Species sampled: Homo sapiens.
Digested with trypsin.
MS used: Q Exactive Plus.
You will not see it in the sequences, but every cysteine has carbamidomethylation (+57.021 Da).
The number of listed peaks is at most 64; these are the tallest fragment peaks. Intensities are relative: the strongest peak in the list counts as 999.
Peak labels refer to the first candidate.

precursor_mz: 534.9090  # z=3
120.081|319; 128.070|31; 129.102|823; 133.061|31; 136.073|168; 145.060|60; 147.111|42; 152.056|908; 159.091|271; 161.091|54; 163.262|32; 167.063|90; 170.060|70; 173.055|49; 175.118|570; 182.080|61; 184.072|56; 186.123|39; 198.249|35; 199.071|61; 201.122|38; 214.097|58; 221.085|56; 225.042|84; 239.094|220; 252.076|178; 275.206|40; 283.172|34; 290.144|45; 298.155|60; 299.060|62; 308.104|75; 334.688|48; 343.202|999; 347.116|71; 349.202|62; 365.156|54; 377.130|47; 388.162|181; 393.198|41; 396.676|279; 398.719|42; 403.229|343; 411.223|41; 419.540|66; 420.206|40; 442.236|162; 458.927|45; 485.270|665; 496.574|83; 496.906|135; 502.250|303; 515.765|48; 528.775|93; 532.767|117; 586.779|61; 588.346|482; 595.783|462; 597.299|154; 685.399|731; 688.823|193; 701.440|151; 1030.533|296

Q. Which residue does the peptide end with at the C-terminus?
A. It is arginine (R).

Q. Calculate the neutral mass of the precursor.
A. With 1.00728 as the proton mass, (m/z − 1.00728) × 3 = 1601.705 Da.

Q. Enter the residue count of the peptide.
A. The peptide has 12 residues.

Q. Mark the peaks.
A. 175.118 = y1, 290.144 = y2, 403.229 = y3, 588.346 = y5, 685.399 = y6, 343.202 = y6^2, 334.688 = y6-NH3^2, 398.719 = y7-H2O^2, 442.236 = y8-H3PO4^2, 1030.533 = y9-H3PO4, 515.765 = y9-H3PO4^2, 595.783 = y10-H3PO4^2, 688.823 = y11-H3PO4^2, 298.155 = b2-NH3, 502.250 = precursor-H3PO4^3, 186.123 = int GK, 308.104 = int CF, 347.116 = int WC, 120.081 = immonium F, 159.091 = immonium W

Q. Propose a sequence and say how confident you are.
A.
#1 KWCFS(ph)EPGKLDR, probability 0.99

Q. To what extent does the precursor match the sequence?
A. theoretical_mz=534.9093; error=-0.6 ppm.